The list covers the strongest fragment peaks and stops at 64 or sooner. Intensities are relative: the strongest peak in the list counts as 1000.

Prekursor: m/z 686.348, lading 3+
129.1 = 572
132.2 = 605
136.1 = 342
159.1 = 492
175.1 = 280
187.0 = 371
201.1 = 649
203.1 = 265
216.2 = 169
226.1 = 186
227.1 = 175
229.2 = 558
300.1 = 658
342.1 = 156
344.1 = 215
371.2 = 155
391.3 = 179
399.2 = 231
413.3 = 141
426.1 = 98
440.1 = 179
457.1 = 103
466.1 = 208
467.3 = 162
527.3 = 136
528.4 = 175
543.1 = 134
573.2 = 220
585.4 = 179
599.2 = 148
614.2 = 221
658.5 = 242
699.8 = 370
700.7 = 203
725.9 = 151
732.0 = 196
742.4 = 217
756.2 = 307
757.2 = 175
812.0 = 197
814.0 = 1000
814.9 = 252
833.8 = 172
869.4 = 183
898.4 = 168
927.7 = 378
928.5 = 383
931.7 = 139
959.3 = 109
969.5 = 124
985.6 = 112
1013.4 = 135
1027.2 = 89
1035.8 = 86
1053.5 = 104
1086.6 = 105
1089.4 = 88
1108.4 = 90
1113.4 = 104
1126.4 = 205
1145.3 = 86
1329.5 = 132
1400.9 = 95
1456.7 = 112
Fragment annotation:
- y1, 132.2
- a2, 201.1
- y2, 203.1
- b2, 229.2
- b3, 300.1
- a4, 371.2
- b4, 399.2
- y4-H2O, 413.3
- b5 or b10²⁺, 527.3
- b15³⁺, 543.1
- b6, 614.2
- b13²⁺, 699.8
- b14²⁺, 756.2
- b15²⁺, 814.0
- b17²⁺, 927.7
- b10, 1053.5
Sequences that fit:
1. VEAVKSPVDKDDDIDIDAI - 99%
Mods: none
Elemental formula: C88H145N21O35
Theoretical neutral mass: 2056.0212 Da
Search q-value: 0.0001
Order taken from the database: V1-E2, K5-S6, P7-K10, I16-D17

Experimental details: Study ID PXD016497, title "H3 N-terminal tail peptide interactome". Origin (species): Xenopus laevis. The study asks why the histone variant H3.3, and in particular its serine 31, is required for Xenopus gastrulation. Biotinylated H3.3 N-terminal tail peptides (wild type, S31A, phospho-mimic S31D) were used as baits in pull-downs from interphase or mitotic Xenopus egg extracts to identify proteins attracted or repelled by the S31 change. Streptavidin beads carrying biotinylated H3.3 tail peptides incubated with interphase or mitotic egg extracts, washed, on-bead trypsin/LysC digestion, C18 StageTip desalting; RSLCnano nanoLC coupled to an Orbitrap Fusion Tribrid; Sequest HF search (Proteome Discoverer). Experimental condition: material: egg extract; extract: biotinylated H3.3 N-terminal tail peptide pull-down, streptavidin beads. Cleavage enzyme: trypsin. The peptide ions were fragmented by HCD. Expect fragment mass errors of up to 0.5 m/z.